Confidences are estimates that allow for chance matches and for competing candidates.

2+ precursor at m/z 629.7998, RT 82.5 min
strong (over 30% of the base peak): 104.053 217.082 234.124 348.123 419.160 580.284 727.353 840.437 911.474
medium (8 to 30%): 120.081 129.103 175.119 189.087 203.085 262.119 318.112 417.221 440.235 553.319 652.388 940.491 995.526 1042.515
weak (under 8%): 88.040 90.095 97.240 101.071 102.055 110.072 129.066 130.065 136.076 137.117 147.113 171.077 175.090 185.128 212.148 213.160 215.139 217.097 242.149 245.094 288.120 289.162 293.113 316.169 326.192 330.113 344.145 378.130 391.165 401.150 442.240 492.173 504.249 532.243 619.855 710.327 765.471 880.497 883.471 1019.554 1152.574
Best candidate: TDMAIFYQNR - 99%
Modifications: none | Precursor mass error: +3.0 ppm | Explained intensity: 68% | Bonds covered: 8 of 9 | Source protein: RE66761p (Tom70, Q8MT29) | Position in protein: 126-135 | Measured neutral mass: 1257.585 Da | Order taken from the database: T1-D2
Annotated peaks: imm(D) (88.040); imm(Q) (101.071); imm(M) (104.053); imm(F) (120.081); imm(Y) (136.076); int. MA-CO (175.090); y1 (175.119); int. AI (185.128); a2 (189.087); int. MA (203.085); b2 (217.082); y2 (289.162); int. MAI (316.169); int. DMA (318.112); b3-H2O (330.113); b3 (348.123); a4 (391.165); b4-H2O (401.150); y3 (417.221); b4 (419.160); a5 (504.249); b5 (532.243); y4 (580.284); y5-NH3 (710.327); y5 (727.353); y6 (840.437); y7 (911.474); y8 (1042.515)

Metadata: Taxonomy: Drosophila melanogaster. Experimental condition: strain: S2R+; material: cells; silac mix: Hakai knockdown (heavy) vs lacZ control knockdown (light), forward. enzyme=trypsin. Peptides were fragmented with HCD and the spectra were recorded on Q Exactive Plus.